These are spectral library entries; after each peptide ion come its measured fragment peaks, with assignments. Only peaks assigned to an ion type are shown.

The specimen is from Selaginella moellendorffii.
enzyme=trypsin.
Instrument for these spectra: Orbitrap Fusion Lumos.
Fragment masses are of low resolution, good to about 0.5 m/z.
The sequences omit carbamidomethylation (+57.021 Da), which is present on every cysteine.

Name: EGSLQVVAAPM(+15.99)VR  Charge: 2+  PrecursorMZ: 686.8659
> 678.1  1.000 "precursor-H2O²⁺"
> 858.6  0.419 "y8"
> 518.4  0.405 "y4"
> 660.4  0.353 "y6"
> 855.6  0.278 "b9"
> 784.7  0.256 "b8"
> 859.8  0.204 "y8 iso1"
Match confidence: probable

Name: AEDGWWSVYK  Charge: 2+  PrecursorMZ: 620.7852
> 1040.7  1.000 "y8"
> 611.8  0.802 "precursor-H2O²⁺"
> 682.5  0.606 "y5"
> 1041.6  0.365 "y8 iso1"
> 496.5  0.267 "y4"
> 925.7  0.211 "y7"
> 868.7  0.196 "y6"
Match confidence: confident

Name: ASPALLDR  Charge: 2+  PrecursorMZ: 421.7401
> 342.9  1.000 "y6²⁺"
> 413.0  0.177 "precursor-H2O²⁺"
> 684.5  0.107 "y6"
> 403.3  0.055 "y3"
> 685.6  0.041 "y6 iso1"
> 440.3  0.030 "b5"
> 553.5  0.014 "b6"
Match confidence: confident